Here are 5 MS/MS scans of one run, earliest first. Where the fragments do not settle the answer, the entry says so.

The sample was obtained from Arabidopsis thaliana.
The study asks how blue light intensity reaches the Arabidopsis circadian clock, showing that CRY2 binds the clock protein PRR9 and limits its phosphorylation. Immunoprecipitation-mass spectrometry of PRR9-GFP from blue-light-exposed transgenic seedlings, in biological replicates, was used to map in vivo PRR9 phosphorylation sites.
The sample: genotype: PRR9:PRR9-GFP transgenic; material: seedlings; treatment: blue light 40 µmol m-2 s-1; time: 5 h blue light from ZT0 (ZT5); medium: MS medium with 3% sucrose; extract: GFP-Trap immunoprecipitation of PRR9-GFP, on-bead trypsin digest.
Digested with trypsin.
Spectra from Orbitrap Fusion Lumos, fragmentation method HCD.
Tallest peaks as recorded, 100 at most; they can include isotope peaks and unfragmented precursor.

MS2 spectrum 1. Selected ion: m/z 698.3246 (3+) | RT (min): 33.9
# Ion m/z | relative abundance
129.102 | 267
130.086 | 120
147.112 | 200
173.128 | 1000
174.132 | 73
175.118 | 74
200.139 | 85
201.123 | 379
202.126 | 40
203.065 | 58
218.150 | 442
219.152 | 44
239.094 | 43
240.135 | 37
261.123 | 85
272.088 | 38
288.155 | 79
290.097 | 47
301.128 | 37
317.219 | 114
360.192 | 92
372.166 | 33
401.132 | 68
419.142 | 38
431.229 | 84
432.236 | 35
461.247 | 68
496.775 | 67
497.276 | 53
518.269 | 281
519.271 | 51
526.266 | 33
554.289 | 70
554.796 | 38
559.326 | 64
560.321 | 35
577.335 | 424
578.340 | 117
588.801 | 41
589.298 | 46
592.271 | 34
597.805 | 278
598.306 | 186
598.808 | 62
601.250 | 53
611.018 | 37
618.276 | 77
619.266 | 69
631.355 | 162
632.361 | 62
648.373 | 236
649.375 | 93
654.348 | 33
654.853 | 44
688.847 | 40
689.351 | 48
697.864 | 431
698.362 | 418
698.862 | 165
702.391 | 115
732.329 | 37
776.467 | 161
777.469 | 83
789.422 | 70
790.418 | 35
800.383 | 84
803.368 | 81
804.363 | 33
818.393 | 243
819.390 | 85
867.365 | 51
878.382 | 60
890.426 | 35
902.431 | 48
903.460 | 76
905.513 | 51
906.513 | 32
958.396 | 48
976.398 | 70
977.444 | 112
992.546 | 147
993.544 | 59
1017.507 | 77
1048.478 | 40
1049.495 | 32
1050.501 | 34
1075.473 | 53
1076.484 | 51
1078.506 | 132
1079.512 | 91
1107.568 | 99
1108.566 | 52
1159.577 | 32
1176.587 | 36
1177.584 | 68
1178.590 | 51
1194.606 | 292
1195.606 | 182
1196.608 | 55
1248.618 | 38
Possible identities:
  YHAANC(cam)TSAVNNSAIGGASAR as its M+1 isotope - 0.90
Molecular formula: C84H134N30O31S | Intensity explained: 13% | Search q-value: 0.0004
Annotated peaks:
| m/z | ion |
|---|---|
| 175.118 | y1 |
| 461.247 | y5 |
| 518.269 | y6 |
| 631.355 | y7 |
| 702.391 | y8 |
| 789.422 | y9 |
| 903.460 | y10 |
| 1017.507 | y11 |
| 301.128 | b2 |
| 372.166 | b3 |
| 976.398 | b9 |
| 1075.473 | b10 |
| 958.396 | b9-H2O |
| 519.271 | y6 13C |
| 632.361 | y7 13C |
| 790.418 | y9 13C |
| 1076.484 | b10 13C |

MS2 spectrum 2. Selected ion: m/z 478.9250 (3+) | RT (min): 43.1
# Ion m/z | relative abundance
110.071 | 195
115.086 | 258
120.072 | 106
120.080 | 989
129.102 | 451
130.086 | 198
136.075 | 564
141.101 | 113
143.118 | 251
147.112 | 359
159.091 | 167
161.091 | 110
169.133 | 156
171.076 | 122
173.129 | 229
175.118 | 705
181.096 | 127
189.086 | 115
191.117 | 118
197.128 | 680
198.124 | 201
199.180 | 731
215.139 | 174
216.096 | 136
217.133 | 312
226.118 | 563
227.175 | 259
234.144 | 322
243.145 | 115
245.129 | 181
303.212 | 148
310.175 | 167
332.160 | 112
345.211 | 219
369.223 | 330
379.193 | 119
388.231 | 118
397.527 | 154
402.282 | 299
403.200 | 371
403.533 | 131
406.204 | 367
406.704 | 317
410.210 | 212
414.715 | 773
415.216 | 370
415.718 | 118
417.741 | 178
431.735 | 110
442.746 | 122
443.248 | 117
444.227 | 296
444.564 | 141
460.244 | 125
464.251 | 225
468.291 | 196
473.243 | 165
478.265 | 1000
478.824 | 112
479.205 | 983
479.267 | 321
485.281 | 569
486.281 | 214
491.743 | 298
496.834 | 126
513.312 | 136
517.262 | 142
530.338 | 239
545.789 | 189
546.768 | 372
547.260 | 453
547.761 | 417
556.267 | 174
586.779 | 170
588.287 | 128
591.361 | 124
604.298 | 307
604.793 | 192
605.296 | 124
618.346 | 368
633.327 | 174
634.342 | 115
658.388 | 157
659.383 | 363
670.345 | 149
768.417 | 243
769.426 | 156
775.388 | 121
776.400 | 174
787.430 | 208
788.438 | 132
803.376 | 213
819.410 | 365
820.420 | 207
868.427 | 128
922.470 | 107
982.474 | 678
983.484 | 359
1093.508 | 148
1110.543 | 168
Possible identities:
  LLPQYC(cam)EQVKR as its M+1 isotope - 0.99
Molecular formula: C63H104N18O18S | Intensity explained: 30% | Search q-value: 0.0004
Annotated peaks:
| m/z | ion |
|---|---|
| 175.118 | y1 |
| 303.212 | y2 |
| 402.282 | y3 |
| 530.338 | y4 |
| 659.383 | y5 |
| 819.410 | y6 |
| 410.210 | y6 2+ |
| 982.474 | y7 |
| 491.743 | y7 2+ |
| 1110.543 | y8 |
| 604.298 | y9 2+ |
| 403.200 | y9 3+ |
| 227.175 | b2 |
| 775.388 | b6 |
| 513.312 | y4-NH3 |
| 1093.508 | y8-NH3 |
| 546.768 | y8-H2O 2+ |
| 547.260 | y8-NH3 2+ |
| 199.180 | a2 |
| 136.075 | Imm-Y |
| 403.533 | y9 3+ 13C |
| 547.761 | y8-NH3 2+ 13C |
| 820.420 | y6 13C |
| 983.484 | y7 13C |

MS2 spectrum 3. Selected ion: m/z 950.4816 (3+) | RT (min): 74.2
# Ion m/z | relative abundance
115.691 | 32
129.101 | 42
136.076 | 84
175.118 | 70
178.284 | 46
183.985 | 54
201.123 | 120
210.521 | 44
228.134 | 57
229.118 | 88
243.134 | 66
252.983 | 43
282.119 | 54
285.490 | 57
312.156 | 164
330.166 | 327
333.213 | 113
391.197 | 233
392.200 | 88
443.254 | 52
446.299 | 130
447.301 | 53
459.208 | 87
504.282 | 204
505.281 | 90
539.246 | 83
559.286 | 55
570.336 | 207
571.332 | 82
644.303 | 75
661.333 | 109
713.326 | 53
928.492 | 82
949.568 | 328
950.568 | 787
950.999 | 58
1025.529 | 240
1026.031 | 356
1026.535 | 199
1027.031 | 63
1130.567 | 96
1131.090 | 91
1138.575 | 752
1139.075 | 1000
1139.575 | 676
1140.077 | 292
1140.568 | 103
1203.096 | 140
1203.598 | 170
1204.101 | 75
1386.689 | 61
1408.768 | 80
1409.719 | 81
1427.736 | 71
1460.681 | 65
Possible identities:
  LTDLEPEPC(cam)EVRPAAGAIGATEPALNR as its M+2 isotope - 0.90
Molecular formula: C121H199N35O42S | Intensity explained: 60% | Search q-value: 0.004
Annotated peaks:
| m/z | ion |
|---|---|
| 175.118 | y1 |
| 570.336 | y5 |
| 928.492 | y9 |
| 1408.768 | y15 |
| 1025.529 | y20 2+ |
| 1138.575 | y22 2+ |
| 1203.096 | y23 2+ |
| 330.166 | b3 |
| 443.254 | b4 |
| 312.156 | b3-H2O |
| 201.123 | int(DL-CO) |
| 228.134 | int(LN) |
| 229.118 | int(DL) |
| 243.134 | int(LE) |
| 459.208 | int(TDLE) |
| 1026.031 | y20 2+ 13C |
| 1026.535 | y20 2+ 13C2 |
| 1027.031 | y20 2+ 13C3 |
| 1139.075 | y22 2+ 13C |
| 1139.575 | y22 2+ 13C2 |
| 1140.077 | y22 2+ 13C3 |
| 1203.598 | y23 2+ 13C |
| 1204.101 | y23 2+ 13C2 |

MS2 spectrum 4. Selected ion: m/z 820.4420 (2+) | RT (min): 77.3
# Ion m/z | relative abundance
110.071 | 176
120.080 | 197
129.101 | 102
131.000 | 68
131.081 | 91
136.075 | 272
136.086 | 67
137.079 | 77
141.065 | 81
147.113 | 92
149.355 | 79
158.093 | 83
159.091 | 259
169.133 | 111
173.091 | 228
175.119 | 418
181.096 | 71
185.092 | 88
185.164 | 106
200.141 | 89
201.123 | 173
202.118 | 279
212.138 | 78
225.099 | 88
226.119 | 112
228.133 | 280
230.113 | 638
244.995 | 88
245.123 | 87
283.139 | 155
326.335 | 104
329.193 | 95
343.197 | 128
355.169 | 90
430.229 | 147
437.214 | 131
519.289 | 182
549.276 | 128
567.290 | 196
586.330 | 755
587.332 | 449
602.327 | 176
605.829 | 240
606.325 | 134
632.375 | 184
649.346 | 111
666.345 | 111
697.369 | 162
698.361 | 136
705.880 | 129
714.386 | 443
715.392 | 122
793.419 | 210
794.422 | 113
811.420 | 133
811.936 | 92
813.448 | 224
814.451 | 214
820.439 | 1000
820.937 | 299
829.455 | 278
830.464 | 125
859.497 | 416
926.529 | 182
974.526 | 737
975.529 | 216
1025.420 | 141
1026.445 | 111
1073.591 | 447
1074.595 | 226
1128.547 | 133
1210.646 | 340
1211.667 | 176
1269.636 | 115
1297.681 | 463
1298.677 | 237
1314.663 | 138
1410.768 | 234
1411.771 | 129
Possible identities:
  (cam)-TALSHVDNLISGVTR - 0.65
Annotated peaks:
| m/z | ion |
|---|---|
| 175.119 | y1 |
| 519.289 | y5 |
| 632.375 | y6 |
| 859.497 | y8 |
| 974.526 | y9 |
| 1073.591 | y10 |
| 1210.646 | y11 |
| 605.829 | y11 2+ |
| 1297.681 | y12 |
| 649.346 | y12 2+ |
| 1410.768 | y13 |
| 705.880 | y13 2+ |
| 230.113 | b2 |
| 343.197 | b3 |
| 430.229 | b4 |
| 567.290 | b5 |
| 158.093 | y1-NH3 |
| 697.369 | y13-NH3 2+ |
| 549.276 | b5-H2O |
| 131.081 | a1 |
| 202.118 | a2 |
| 820.439 | parent 2+ |
| 200.141 | int(NL-CO) |
| 201.123 | int(LS) |
| 225.099 | int(SH) |
| 228.133 | int(NL) |
| 110.071 | Imm-H |
| 820.937 | parent 2+ 13C |
| 975.529 | y9 13C |
| 1074.595 | y10 13C |
| 1298.677 | y12 13C |
| 1411.771 | y13 13C |

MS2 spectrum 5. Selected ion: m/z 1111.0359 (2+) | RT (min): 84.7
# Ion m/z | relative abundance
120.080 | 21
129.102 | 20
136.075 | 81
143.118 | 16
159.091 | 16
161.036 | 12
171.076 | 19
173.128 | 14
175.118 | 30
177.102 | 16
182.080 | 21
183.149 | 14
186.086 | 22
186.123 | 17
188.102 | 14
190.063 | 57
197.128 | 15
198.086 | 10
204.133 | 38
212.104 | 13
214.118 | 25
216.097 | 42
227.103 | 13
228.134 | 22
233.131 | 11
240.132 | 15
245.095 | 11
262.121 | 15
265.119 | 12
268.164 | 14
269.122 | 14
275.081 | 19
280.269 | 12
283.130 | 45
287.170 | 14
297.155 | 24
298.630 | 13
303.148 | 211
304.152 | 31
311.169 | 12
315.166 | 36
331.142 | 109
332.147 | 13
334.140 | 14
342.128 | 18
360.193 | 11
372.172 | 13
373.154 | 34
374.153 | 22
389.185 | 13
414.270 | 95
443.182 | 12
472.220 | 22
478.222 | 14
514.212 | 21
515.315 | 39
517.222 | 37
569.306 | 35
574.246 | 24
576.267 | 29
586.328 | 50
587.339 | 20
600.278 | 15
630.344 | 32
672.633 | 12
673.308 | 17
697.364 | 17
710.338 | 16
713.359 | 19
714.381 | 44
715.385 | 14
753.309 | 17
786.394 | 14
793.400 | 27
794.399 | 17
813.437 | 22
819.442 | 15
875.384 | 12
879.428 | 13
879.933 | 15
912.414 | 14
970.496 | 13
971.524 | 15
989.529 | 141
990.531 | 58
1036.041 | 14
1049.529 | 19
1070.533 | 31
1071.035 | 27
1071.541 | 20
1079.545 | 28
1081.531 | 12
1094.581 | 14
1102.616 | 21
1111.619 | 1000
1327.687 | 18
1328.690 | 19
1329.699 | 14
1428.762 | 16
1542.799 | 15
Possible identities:
  (cam)-C(cam)IWGQGDGSTIPVYDTPIGK - 0.75
Annotated peaks:
| m/z | ion |
|---|---|
| 204.133 | y2 |
| 414.270 | y4 |
| 515.315 | y5 |
| 630.344 | y6 |
| 793.400 | y7 |
| 989.529 | y9 |
| 1102.616 | y10 |
| 331.142 | b2 |
| 517.222 | b3 |
| 574.246 | b4 |
| 129.102 | y1-H2O |
| 186.123 | y2-H2O |
| 971.524 | y9-H2O |
| 190.063 | a1 |
| 303.148 | a2 |
| 268.164 | int(PIG) |
| 360.193 | int(PVY) |
| 576.267 | int(PVYDT) |
| 136.075 | Imm-Y |
| 159.091 | Imm-W |
| 304.152 | a2 13C |
| 332.147 | b2 13C |
| 794.399 | y7 13C |
| 990.531 | y9 13C |